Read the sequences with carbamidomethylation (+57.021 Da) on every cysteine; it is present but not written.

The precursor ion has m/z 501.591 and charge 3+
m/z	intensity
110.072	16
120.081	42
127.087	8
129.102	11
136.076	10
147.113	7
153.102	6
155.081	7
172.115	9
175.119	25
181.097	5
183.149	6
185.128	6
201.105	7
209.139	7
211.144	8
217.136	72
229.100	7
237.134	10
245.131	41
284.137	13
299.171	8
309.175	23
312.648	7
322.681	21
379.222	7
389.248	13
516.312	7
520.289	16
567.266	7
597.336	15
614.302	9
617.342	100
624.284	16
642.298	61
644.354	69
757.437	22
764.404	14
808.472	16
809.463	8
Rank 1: HVGGFSGPFPMTLR
Certainty: secure
Share of listed intensity explained: 53% | Protein: Dense granule protein GRA12 (TGGT1_288650, S7VY87) | Location: 44-57 | Observed mass: 1501.751 Da | Order not shown by the fragments: H1-V2, G3-G7, T12-L13
Fragment matches:
110.072	16	immonium H
120.081	42	immonium F
127.087	8	internal GP-CO
129.102	11	n/a
136.076	10	n/a
147.113	7	n/a
153.102	6	n/a
155.081	7	internal GP
172.115	9	n/a
175.119	25	y1
181.097	5	n/a
183.149	6	n/a
185.128	6	n/a
201.105	7	internal PM-CO
209.139	7	a2
211.144	8	n/a
217.136	72	n/a
229.100	7	internal PM
237.134	10	b2
245.131	41	n/a
284.137	13	b6-H2O²⁺
299.171	8	n/a
309.175	23	y5²⁺
312.648	7	b7-H2O²⁺
322.681	21	n/a
379.222	7	n/a
389.248	13	y3
516.312	7	n/a
520.289	16	y4
567.266	7	b6-H2O
597.336	15	n/a
614.302	9	a7
617.342	100	y5
624.284	16	b7-H2O
642.298	61	b7
644.354	69	n/a
757.437	22	n/a
764.404	14	y6
808.472	16	n/a
809.463	8	n/a

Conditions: Species sampled: Toxoplasma gondii GT1. Protease used: trypsin. Recorded on Q Exactive Plus.